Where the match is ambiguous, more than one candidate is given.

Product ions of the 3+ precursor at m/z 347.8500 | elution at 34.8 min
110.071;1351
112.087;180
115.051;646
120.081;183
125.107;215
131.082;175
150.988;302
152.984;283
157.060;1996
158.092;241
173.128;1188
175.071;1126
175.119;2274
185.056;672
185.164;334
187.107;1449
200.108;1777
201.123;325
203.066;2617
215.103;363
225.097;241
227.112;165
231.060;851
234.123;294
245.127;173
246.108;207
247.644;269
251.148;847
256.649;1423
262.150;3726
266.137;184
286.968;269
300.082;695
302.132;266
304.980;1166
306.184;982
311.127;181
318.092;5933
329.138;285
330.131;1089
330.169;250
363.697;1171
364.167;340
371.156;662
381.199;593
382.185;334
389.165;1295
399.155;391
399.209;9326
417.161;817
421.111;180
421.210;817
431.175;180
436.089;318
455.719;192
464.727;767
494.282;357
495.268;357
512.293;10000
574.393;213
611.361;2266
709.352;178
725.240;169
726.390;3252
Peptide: LSDDVIHSR, probability 90%
Elemental formula: C43H72N14O16 | Calculated mass: 1040.5251 Da | Mass error: +3.0 ppm | Bond coverage: 8 of 8 | Protein match: Protein FAM200C (FAM200C, Q8IZ13) | Species: Homo sapiens | Measured neutral mass: 1040.528 Da
Fragment matches:
110.07 H immonium
112.09 R-17 immonium
158.09 y1-17
173.13 a2
175.07 int(SD-28)
175.12 y1
185.06 int(SD-18)
187.11 int(DV-28)
200.11 y3^2
201.12 b2
203.07 int(SD)
215.10 int(DV)
225.10 int(HS)
231.06 int(DD)
245.13 y2-17
247.64 y4-18^2
251.15 int(IH)
256.65 y4^2
262.15 y2
300.08 int(SDD-18)
306.18 y5^2
318.09 int(SDD)
330.13 int(DDV)
363.70 y6^2
381.20 y3-18
382.19 y3-17
399.21 y3
417.16 int(SDDV)
421.21 y7^2
431.18 b4
455.72 y8-18^2
464.73 y8^2
494.28 y4-18
495.27 y4-17
512.29 y4
611.36 y5
726.39 y6

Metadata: The sample comes from Homo sapiens. Fragmentation = HCD.